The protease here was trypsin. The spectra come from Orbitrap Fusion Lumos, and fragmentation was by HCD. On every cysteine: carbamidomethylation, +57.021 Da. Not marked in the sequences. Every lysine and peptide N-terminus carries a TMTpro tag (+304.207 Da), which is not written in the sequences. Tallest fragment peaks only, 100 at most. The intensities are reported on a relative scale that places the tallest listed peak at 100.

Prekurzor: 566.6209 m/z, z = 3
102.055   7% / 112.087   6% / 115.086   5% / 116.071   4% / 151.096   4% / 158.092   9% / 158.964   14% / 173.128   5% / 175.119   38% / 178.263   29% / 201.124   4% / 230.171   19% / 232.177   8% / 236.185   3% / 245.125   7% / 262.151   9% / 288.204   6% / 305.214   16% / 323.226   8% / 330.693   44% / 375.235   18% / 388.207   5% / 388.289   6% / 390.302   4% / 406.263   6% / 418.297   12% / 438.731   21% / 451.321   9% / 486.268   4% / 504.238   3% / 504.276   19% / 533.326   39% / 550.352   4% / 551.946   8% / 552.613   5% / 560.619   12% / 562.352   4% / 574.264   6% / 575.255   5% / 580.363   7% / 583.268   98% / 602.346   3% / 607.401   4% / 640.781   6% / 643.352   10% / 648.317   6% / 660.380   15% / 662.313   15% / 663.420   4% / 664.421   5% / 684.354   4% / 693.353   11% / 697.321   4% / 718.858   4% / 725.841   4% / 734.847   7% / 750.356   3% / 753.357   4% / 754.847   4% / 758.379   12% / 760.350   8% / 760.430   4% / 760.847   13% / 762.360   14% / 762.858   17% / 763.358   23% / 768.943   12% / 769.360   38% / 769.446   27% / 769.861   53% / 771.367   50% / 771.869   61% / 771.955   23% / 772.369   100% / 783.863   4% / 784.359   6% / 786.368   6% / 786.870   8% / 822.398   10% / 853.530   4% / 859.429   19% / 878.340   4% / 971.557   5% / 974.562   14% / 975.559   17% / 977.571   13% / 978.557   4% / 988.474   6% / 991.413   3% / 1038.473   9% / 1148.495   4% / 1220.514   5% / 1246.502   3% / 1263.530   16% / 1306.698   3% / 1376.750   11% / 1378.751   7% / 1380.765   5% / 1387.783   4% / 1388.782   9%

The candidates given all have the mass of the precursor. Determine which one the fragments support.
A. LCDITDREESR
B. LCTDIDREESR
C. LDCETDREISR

Best fit: C

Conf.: 0.99
Ion assignments:
583.27	y9++
330.69	y5++
533.33	b2
175.12	y1
438.73	y7++
504.28	y4
859.43	y7-NH3
375.24	y3
305.21	whole tag
1263.53	y10-NH3
662.31	b8++
660.38	y5
418.30	b1
560.62	p-H2O+++
758.38	y6-NH3
693.35	b3
643.35	y5-NH3
822.40	b4
158.09	y1-NH3
262.15	y2
1038.47	b6
245.13	y2-NH3
102.06	imm(E)
988.47	y8-NH3
574.26	y9-H2O++
640.78	y10++
112.09	imm(R-NH3)
388.21	y6++
1148.50	y9-NH3
718.86	b9++
486.27	y4-H2O
390.30	a1